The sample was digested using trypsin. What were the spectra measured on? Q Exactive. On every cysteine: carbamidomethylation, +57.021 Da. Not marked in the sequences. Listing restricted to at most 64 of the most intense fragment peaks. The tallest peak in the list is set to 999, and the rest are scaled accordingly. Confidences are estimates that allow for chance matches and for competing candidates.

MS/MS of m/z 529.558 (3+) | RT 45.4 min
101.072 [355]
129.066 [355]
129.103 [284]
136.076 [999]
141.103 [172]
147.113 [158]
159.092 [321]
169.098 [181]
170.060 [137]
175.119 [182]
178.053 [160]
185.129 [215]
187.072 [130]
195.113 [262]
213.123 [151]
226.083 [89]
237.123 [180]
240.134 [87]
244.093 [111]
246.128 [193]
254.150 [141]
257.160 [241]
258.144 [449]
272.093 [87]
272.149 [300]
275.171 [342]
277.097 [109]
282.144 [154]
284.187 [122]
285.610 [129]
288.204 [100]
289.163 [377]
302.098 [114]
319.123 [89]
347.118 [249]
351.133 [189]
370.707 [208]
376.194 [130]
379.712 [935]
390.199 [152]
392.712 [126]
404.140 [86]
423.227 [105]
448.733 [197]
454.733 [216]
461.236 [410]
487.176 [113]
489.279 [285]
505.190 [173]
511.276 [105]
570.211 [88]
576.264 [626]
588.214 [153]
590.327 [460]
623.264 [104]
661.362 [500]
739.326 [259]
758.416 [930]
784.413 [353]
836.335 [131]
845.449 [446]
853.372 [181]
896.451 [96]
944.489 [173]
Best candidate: WCGTTQNYDADQK (firm)
Modifications: only the fixed ones; Theoretical neutral mass: 1585.6467 Da; Explained intensity: 36%; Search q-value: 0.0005
Peak assignments: 147.113 y1 +K; 275.171 y2 +Q; 390.199 y3 +D; 461.236 y4 +A; 576.264 y5 +D; 739.326 y6 +Y; 853.372 y7 +N; 347.118 b2 +WC; 404.140 b3 +G; 505.190 b4 +T; 129.103 y1-H2O; 257.160 y2-H2O; 258.144 y2-NH3; 487.176 b4-H2O; 319.123 a2; 302.098 int. DAD; 101.072 Q immonium; 136.076 Y immonium; 159.092 W immonium